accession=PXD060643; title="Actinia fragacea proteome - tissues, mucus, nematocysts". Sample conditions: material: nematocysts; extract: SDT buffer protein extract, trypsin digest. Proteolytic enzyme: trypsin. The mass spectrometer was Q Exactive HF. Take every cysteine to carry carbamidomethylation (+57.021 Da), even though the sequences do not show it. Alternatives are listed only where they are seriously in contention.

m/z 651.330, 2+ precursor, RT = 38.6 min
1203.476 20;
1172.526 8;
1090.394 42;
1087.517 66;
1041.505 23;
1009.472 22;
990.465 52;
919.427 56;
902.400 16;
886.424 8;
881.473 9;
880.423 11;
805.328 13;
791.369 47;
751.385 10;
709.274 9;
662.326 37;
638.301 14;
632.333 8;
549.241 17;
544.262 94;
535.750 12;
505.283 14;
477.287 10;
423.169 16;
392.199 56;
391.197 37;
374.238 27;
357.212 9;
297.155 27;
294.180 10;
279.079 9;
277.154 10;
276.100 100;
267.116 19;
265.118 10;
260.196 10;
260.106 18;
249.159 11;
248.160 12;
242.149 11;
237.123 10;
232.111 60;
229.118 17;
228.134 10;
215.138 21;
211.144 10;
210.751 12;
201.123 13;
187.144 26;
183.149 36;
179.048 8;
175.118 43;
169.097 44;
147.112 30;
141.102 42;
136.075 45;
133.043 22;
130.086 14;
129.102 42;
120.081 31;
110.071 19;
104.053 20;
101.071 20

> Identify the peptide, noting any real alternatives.
LTPAQELNMER (99%)

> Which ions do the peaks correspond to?
101.071 [imm Q] | 104.053 [imm M] | 175.118 [y1] | 187.144 [a2] | 215.138 [b2] | 294.180 [b3-18] | 297.155 [int PAQ] | 535.750 [y9-17^2] | 544.262 [y9^2] | 549.241 [y4] | 662.326 [y5] | 791.369 [y6] | 902.400 [y7-17] | 919.427 [y7] | 990.465 [y8] | 1087.517 [y9]
Likely interfering peptide: MYEELYYHR [z=2] - 638.301 [y4] | 751.385 [y5] | 880.423 [y6] | 1009.472 [y7] | 1172.526 [y8]